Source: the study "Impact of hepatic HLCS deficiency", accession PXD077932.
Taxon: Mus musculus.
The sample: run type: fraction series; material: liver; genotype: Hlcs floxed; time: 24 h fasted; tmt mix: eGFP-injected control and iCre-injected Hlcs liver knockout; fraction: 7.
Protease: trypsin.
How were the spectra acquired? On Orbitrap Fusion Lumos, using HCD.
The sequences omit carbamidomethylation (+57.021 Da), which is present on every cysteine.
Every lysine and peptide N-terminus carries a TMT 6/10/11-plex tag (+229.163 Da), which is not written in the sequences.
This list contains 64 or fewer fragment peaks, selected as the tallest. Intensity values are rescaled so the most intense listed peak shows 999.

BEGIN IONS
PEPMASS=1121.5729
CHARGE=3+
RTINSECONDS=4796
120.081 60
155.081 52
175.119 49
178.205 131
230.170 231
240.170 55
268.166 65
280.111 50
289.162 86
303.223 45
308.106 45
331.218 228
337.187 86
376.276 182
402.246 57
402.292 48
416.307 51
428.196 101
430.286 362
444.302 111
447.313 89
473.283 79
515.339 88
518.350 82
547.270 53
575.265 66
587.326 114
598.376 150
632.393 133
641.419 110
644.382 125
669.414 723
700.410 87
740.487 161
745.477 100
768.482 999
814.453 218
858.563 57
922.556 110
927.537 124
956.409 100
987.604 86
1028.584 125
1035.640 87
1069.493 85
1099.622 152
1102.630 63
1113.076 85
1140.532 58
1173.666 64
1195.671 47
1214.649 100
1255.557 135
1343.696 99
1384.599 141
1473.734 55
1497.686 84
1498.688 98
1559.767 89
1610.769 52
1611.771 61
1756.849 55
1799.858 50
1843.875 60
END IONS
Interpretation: TVPAAVPGICFLSGGM(+15.99)SEEDATLNLNAINR (99%)
PTMs: oxidation on M16
Calculated mass: 3361.6849 Da
Bond coverage: 21 of 29
Species: Mus musculus
Annotated peaks: 175.12 (y1 +R); 289.16 (y2 +N); 402.25 (y3 +I); 473.28 (y4 +A); 587.33 (y5 +N); 700.41 (y6 +L); 814.45 (y7 +N); 927.54 (y8 +L); 1028.58 (y9 +T); 1099.62 (y10 +A); 1214.65 (y11 +D); 1343.70 (y12 +E); 1559.77 (y14 +SE); 331.22 (b1 +T); 430.29 (b2 +V); 598.38 (b4 +PA); 669.41 (b5 +A); 768.48 (b6 +V); 922.56 (b8 +PG); 1035.64 (b9 +I); 1195.67 (b10 +C); 1756.85 (y17-CH4SO); 1843.88 (y18-CH4SO); 303.22 (a1); 402.29 (a2); 641.42 (a5); 740.49 (a6); 155.08 (int(PG)); 268.17 (int(VPA)); 280.11 (int(CF-CO)); 308.11 (int(CF)); 428.20 (int(PGIC)); 575.27 (int(PGICF)); 120.08 (F immonium); 230.17 (whole tag)